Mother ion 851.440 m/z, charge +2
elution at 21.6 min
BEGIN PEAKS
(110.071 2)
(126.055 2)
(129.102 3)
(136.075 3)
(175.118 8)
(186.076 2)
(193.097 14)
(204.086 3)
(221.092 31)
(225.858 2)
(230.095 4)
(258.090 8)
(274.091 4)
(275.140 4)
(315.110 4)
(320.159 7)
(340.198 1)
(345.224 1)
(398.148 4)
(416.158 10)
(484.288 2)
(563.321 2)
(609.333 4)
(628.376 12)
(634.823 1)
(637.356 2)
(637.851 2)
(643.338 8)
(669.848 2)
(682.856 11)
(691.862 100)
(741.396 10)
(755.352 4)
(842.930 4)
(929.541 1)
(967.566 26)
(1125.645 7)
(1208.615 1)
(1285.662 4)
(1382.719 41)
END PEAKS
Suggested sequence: GYVPC[Carbamidomethyl]GTPNKPSVAVR, 99%
Calculated mass: 1700.8668 Da
Backbone bonds with an ion: 8 of 15
From protein: Kallikrein-1 (KLK1, P06870)
Observed mass: 1700.865 Da
Fragment annotation:
136.075  imm Y
175.118  y1
193.097  a2
221.092  b2
230.095  internal-PC[Carbamidomethyl]-CO
258.090  internal-PC[Carbamidomethyl]
315.110  internal-PC[Carbamidomethyl]G
320.159  b3
340.198  internal-PNK
345.224  y3
416.158  internal-PC[Carbamidomethyl]GT
484.288  y9²⁺
563.321  y11²⁺
628.376  y6
634.823  y12-NH3²⁺
643.338  y12²⁺
682.856  y13-H2O²⁺
691.862  y13²⁺
741.396  y14²⁺
842.930  p-NH3²⁺
967.566  y9
1125.645  y11
1285.662  y12
1382.719  y13

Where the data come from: The biological source of the sample is Homo sapiens. The sample: material: urine; clinical group: healthy; extract: protein fraction (ultrafiltration retentate, digested); fraction: fraction 6; method: LC-MS/MS, Q Exactive. Peptides were fragmented with HCD.